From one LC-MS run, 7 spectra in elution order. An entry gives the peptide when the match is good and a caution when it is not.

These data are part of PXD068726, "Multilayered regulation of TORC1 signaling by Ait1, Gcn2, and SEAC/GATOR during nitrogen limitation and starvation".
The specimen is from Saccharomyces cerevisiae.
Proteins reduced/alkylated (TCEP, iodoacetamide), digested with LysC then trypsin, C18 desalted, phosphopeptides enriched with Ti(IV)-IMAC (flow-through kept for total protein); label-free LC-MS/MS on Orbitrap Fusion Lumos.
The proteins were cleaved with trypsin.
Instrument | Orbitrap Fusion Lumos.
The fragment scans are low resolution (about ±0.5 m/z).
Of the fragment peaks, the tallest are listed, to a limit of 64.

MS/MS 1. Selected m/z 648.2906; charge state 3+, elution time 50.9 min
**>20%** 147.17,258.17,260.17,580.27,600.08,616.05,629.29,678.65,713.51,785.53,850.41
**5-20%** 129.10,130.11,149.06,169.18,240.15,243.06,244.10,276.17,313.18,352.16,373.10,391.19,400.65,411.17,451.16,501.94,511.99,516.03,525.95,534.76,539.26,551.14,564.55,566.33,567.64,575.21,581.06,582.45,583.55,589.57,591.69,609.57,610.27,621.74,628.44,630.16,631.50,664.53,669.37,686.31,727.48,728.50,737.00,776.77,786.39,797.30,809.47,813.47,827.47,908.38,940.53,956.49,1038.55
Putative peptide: RS(ph)RDSESTEEPVVDEK 80%; alternatively RSRDSES(ph)TEEPVVDEK 10%; alternatively RSRDSEST(ph)EEPVVDEK 5%
Observed mass: 1941.850 Da
Fragment ions (first sequence):
p-H3PO4^3+ 616.05
b15^3+ 600.08
b14-H3PO4^2+ 785.53
y2-H2O 258.17
b10^2+ 629.29
b12-H3PO4^2+ 678.65
y1 147.17
b10-H3PO4^2+ 580.27
a1 or y1-H2O 129.10
b7-H3PO4^2+ 400.65
y2 276.17
b9-H3PO4^2+ 516.03
b13^2+ 776.77
y3 391.19
y11^2+ 631.50
y3-H2O 373.10
y6 686.31
b12^2+ 727.48
b8-H3PO4^2+ 451.16
y7-H2O 797.30

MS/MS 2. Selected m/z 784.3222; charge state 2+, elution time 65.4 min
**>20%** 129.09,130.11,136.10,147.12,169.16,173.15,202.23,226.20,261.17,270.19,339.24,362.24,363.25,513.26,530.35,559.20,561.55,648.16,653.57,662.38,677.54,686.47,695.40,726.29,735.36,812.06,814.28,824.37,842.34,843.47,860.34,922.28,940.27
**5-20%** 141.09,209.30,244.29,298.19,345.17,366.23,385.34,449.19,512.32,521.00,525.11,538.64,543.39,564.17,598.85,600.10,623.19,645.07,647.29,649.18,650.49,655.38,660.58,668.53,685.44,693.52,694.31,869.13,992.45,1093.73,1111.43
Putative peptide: RLS(ph)SSS(ph)MEPATNK 25%; alternatively RLSSS(ph)S(ph)MEPATNK 20%; alternatively RLS(ph)S(ph)SSMEPATNK 15%; alternatively RLS(ph)SS(ph)SMEPATNK 15%; alternatively none of these 25%
Observed mass: 1566.630 Da
Fragment ions (first sequence):
y5 530.35
a1 129.09
b2 270.19
y3 362.24
y2 261.17
p-H3PO4^2+ 735.36
y1 147.12
b5-H3PO4 or y5-NH3 513.26
b3-H3PO4 339.24
b12-H3PO4^2+ 662.38
y5-H2O 512.32
y3-NH3 345.17

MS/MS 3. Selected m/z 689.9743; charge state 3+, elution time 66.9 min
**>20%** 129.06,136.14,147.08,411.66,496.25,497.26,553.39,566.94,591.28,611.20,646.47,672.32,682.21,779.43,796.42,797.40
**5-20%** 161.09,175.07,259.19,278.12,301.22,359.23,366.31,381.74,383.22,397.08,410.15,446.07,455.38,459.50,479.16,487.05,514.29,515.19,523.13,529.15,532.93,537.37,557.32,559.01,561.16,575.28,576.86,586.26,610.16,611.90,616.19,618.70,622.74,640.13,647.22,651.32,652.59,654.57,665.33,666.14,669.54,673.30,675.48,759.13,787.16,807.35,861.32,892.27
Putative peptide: TSSTS(ph)SHYNNINADLHAR 40%; alternatively TSSTSS(ph)HYNNINADLHAR 35%; alternatively TSST(ph)SSHYNNINADLHAR 10%; alternatively T(ph)SSTSSHYNNINADLHAR 5%; alternatively none of these 10%
Observed mass: 2066.901 Da
Fragment ions (first sequence):
y7 796.42
y4 496.25
Y immonium 136.14
y7 iso1 797.40
y5 611.20
y6 682.21
y3 383.22
b5-H3PO4 446.07
y1 175.07
y6-NH3 665.33
a2 161.09
b9^2+ 523.13

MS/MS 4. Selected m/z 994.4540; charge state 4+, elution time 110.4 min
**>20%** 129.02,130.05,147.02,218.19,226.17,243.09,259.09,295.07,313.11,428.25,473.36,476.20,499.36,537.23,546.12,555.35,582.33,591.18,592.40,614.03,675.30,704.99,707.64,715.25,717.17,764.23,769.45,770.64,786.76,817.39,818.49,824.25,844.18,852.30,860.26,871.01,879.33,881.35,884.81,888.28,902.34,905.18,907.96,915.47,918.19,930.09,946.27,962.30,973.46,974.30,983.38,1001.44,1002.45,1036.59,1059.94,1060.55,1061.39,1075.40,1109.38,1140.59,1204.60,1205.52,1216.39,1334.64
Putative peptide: RSNDEDGKVPQLS(ph)EPPEEEPNTIEEEELIDEEAK 98%
Matched intensity: 36%; Observed mass: 3973.787 Da
Fragment ions:
b19-H3PO4^2+ 1059.94
b9 1001.44
y5 591.18
b9-H2O 983.38
b19^2+ 1109.38
y2 218.19
y8 946.27
b14^2+ 818.49
b6 717.17
y1 147.02
y4 476.20
y9 1075.40
b8 902.34
a1 or y1-H2O 129.02
y7 817.39
b13-H3PO4^2+ 704.99
b9 iso1 1002.45
y10 1204.60
b14-H3PO4^2+ 769.45
b16^2+ 915.47

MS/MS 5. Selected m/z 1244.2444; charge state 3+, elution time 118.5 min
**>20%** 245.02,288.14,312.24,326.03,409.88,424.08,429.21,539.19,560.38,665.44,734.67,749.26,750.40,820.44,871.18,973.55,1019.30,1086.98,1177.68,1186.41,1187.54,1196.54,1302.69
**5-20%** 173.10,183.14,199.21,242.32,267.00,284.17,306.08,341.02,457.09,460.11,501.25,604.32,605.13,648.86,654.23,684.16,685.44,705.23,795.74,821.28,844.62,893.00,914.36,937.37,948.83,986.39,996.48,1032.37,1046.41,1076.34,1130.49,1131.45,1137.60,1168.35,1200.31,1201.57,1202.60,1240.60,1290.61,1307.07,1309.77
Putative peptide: LSEAANGSRPFAENLES(ph)DINQTETGQAAPIDNYK 45%; alternatively LSEAANGSRPFAENLESDINQT(ph)ETGQAAPIDNYK 30%; alternatively LS(ph)EAANGSRPFAENLESDINQTETGQAAPIDNYK 10%; alternatively none of these 15%
Observed mass: 3729.711 Da
Fragment ions (first sequence):
y6 749.26
y6 iso1 750.40
y7 820.44
y4 539.19
y3 424.08
y11 or y32^3+ 1177.68
y9 1019.30
b11 1130.49
b12 1201.57
y10 1076.34
b12 iso1 1202.60
a2 173.10
b11 iso1 1131.45
y7 iso1 821.28

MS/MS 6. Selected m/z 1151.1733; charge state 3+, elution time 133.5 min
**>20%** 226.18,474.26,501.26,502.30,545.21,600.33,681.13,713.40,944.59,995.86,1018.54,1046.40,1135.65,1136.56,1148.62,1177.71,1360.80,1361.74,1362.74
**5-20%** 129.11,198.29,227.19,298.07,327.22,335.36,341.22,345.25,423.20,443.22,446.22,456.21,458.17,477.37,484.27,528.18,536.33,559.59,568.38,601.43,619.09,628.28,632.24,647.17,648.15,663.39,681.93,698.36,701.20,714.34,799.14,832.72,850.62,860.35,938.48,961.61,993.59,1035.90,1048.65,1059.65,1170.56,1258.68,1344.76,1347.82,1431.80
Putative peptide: FGAS(ph)EASS(ph)PYGQSMLDMTAPQPTSHIVPTQR 40%; alternatively FGAS(ph)EASSPYGQS(ph)MLDMTAPQPTSHIVPTQR 15%; alternatively FGASEASS(ph)PYGQS(ph)MLDMTAPQPTSHIVPTQR 10%; alternatively FGAS(ph)EASSPY(ph)GQSMLDMTAPQPTSHIVPTQR 5%; alternatively none of these 30%
Observed mass: 3450.498 Da
Fragment ions (first sequence):
y4 501.26
y12 1360.80
y10 1135.65
y12^2+ 681.13
b6-H3PO4 545.21
y5 600.33
y4 iso1 502.30
y6 713.40
b5-H3PO4 474.26
b19^2+ or b20-H3PO4^2+ 1046.40
y10^2+ 568.38
y4-NH3 484.27
y5 iso1 601.43
y28^3+ 1059.65
y13 1431.80
y7 850.62
b4 443.22
y6 iso1 714.34
b7-H3PO4 632.24
y15^2+ 832.72

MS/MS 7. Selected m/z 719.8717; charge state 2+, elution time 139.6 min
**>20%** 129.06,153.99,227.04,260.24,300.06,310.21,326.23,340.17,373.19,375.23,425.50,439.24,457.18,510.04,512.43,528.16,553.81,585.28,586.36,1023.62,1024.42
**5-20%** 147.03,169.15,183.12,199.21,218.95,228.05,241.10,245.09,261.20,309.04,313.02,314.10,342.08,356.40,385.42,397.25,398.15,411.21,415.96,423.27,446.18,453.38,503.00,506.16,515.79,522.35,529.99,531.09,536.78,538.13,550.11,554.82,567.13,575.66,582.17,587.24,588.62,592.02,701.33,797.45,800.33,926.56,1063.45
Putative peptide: FST(ph)PELVPLDLK 85%; alternatively FS(ph)TPELVPLDLK 15%
Matched intensity: 30%; Observed mass: 1437.729 Da
Fragment ions (first sequence):
y5 585.28
y5 iso1 586.36
y2 260.24
y9 1023.62
y10-H3PO4^2+ 553.81
y1-H2O 129.06
y3 375.23
y9^2+ 512.43
y1 147.03
b3-H2O 398.15
y7 797.45
y8 926.56